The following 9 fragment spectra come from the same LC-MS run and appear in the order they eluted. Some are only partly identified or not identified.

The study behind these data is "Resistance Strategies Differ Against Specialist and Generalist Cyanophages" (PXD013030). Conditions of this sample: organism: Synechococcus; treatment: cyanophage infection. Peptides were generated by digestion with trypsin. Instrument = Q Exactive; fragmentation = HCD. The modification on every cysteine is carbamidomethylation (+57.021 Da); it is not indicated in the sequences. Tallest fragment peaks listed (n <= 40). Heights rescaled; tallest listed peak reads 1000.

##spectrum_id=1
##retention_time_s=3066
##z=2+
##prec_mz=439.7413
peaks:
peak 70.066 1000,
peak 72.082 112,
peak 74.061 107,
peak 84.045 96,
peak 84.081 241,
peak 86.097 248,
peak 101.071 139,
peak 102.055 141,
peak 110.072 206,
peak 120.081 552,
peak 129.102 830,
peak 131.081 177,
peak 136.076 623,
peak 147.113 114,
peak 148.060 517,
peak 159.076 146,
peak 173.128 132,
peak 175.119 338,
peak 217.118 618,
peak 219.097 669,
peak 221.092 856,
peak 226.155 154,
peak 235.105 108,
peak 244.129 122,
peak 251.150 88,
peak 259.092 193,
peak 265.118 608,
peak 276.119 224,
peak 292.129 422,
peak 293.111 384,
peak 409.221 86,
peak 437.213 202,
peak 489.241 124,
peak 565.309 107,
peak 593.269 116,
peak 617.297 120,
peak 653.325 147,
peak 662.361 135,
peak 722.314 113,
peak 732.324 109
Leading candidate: unidentified

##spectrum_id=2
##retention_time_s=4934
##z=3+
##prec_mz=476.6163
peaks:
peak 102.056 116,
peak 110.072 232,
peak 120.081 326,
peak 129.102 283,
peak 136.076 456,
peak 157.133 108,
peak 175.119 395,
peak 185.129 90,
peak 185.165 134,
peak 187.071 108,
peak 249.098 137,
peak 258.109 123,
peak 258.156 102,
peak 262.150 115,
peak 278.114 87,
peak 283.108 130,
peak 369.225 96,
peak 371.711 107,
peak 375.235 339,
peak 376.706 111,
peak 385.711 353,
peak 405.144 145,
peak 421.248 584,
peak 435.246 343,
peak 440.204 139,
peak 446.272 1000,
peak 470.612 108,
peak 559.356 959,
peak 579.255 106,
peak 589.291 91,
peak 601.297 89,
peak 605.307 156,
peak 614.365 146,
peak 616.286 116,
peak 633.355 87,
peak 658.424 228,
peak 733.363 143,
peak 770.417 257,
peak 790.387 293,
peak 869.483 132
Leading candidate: TRKPTGEVLAISR (0.99)
Calculated mass: 1426.8256 Da | Intensity explained: 55%
Assignments:
imm. E	102.056
int. LA-CO	157.133
y1	175.119
int. LA	185.129
int. GE	187.071
b2	258.156
y2	262.150
b3-NH3	369.225
y3	375.235
b7-H2O++	376.706
b7++	385.711
b8++	435.246
y4	446.272
p-H2O+++	470.612
y5	559.356
y6	658.424
b7	770.417
b8	869.483

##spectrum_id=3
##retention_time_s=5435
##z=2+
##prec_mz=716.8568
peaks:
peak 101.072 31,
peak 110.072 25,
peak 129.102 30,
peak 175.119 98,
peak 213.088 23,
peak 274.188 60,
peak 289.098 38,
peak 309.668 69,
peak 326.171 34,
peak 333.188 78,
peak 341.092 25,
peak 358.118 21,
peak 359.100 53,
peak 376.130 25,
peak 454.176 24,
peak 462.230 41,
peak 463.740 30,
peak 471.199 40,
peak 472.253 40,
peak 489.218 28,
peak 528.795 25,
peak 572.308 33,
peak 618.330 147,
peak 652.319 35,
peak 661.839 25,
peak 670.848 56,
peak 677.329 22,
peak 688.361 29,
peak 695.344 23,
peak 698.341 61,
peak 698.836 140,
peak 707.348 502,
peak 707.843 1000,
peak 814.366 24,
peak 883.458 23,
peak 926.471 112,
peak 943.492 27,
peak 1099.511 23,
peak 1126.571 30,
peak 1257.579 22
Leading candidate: QCSLPLDRETGR at M+1 (0.99)
Calculated mass: 1430.6936 Da | Intensity explained: 80%
Assignments:
a1	101.072
y1	175.119
b2	289.098
int. PLD	326.171
y3	333.188
b3-H2O	358.118
b3-NH3	359.100
b3	376.130
y4	462.230
y8-NH3++	463.740
b4-H2O	471.199
y8++	472.253
b4	489.218
y9++	528.795
y10++	572.308
y5	618.330
y11++	652.319
p-H2O++	707.348
p-NH3++	707.843
b7	814.366
y8-NH3	926.471
y8	943.492
b9	1099.511
y10-NH3	1126.571
b11	1257.579

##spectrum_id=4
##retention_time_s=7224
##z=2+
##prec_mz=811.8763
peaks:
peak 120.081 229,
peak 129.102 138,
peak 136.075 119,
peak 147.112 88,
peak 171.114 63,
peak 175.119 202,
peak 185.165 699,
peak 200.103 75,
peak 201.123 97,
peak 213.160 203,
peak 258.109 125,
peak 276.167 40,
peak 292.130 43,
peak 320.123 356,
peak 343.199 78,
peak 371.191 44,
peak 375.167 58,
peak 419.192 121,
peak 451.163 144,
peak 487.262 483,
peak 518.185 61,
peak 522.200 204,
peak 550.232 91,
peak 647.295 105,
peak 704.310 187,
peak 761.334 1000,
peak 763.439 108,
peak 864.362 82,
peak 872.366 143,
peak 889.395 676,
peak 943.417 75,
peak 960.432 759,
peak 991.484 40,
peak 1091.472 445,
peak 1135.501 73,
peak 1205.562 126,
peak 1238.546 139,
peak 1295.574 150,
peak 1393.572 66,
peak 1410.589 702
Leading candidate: VIDGFMAQGGCPNSR[Methyl] (0.50) or something unlisted (0.50)
Assignments:
imm. F	120.081
a2	185.165
int. AQ	200.103
b2	213.160
y2	276.167
int. DGF	320.123
int. DGFM	451.163
y4	487.262
y5	647.295
y6	704.310
y7	761.334
y8-NH3	872.366
y8	889.395
y9	960.432
y10	1091.472
y11	1238.546
y12	1295.574
y13-NH3	1393.572
y13	1410.589

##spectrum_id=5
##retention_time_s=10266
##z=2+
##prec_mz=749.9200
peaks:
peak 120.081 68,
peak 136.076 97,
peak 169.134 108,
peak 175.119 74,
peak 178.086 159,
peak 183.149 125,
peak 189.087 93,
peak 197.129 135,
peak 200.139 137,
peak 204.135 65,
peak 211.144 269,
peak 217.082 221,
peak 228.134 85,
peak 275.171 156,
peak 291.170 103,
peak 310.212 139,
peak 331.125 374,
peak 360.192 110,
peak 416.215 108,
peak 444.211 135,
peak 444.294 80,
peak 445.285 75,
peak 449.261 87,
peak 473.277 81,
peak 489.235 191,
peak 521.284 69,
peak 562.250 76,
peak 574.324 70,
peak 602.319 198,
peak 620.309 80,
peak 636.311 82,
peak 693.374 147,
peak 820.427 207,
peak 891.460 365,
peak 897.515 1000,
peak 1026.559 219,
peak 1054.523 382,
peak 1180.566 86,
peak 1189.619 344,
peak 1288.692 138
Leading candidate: LPVYEPGLD[Methyl]AVVGR (0.35) or something unlisted (0.65)
Assignments:
imm. Y	136.076
int. PV-CO	169.134
y1	175.119
a2	183.149
int. PV	197.129
b2	211.144
b3	310.212
int. PVY	360.192
y9++	449.261
b4	473.277
int. PVYE	489.235
a5	574.324
b5	602.319
y13++	693.374
y9	897.515
y10	1026.559
y11	1189.619
y12	1288.692

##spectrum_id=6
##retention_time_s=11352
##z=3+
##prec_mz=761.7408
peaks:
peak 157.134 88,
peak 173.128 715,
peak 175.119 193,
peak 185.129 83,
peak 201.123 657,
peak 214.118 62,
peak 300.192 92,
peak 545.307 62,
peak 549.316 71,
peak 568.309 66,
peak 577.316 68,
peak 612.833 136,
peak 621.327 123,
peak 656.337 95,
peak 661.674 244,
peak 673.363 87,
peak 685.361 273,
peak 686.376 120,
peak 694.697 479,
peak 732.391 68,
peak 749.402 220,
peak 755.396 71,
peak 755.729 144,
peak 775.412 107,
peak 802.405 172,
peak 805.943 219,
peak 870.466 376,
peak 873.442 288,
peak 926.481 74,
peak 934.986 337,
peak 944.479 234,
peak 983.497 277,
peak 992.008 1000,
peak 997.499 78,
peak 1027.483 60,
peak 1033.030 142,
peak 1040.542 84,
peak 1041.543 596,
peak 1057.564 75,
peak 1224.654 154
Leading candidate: SLVNEELKQYFRPEFLNR at M+1 (0.99)
Calculated mass: 2281.1855 Da | Intensity explained: 70%
Assignments:
a2	173.128
y1	175.119
b2	201.123
int. VN	214.118
b3	300.192
y4	549.316
y9++	621.327
y15+++	661.674
y10++	685.361
y16+++	694.697
y17+++	732.391
y11++	749.402
p-H2O+++	755.396
p-NH3+++	755.729
y6	775.412
y12++	805.943
y13++	870.466
y14-NH3++	926.481
y14++	934.986
y15-NH3++	983.497
y15++	992.008
y16-NH3++	1033.030

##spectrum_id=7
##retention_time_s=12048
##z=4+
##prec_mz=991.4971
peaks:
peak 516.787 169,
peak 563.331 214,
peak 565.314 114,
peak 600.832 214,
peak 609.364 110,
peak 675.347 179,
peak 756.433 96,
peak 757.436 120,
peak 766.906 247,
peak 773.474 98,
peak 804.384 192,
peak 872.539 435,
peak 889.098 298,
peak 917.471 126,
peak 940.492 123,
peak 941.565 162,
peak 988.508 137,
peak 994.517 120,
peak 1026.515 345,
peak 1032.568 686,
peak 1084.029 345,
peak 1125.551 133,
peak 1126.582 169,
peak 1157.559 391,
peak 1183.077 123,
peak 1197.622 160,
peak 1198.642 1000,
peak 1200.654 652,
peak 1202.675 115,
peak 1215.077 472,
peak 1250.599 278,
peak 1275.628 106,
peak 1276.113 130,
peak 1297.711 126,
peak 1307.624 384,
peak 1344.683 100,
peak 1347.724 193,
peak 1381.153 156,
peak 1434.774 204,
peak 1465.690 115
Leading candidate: AIQLHPLVCPAFNADFDGDQM[Oxidation]AVHVPLAIEAQTEAR at M+2 (0.50) or AIQLHPLVCPAFNADFDGDQM[Oxidation]AVHVPLALEAQTEAR at M+2 (0.50)
I/L variants: identical fragment masses.
Assignments (best match):
b9++	516.787
b5	563.331
b10++	565.314
b11++	600.832
y6	675.347
b7-NH3	756.433
b7-NH3 M+1	757.436
b14++	766.906
b7	773.474
y7	804.384
b8	872.539
y8	917.471
y17++	940.492
y9	988.508
y19-CH4SO++	994.517
y19++	1026.515
b9	1032.568
y20++	1084.029
y21++	1157.559
y22-CH4SO++	1183.077
y11	1198.642
b11	1200.654
y22++	1215.077
y23++	1250.599
y12	1297.711
y24++	1307.624
b12	1347.724
y25++	1381.153
y13	1434.774

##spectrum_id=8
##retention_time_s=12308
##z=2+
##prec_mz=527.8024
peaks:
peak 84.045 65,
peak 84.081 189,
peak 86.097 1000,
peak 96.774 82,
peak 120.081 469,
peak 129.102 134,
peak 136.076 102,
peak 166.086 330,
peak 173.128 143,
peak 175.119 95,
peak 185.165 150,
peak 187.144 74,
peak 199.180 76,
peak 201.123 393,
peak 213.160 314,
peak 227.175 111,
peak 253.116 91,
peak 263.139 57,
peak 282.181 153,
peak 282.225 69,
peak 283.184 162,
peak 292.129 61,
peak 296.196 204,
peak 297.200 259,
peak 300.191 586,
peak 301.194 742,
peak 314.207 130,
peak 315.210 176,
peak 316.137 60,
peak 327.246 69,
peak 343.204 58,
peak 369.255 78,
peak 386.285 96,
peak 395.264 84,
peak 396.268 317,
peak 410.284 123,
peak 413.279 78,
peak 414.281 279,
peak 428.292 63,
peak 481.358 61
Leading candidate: no confident match

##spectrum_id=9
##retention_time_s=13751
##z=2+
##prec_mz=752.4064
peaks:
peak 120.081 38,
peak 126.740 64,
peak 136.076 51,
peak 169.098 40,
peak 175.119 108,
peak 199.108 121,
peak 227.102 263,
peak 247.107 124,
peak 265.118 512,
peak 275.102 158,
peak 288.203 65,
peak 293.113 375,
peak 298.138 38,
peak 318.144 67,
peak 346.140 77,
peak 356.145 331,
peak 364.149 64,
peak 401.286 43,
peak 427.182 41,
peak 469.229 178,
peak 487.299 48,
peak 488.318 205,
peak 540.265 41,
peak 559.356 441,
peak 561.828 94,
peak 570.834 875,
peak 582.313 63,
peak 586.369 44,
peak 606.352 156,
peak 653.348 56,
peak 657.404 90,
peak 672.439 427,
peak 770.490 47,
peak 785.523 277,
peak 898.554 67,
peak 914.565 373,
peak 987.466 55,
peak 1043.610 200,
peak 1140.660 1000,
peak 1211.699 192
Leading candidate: none found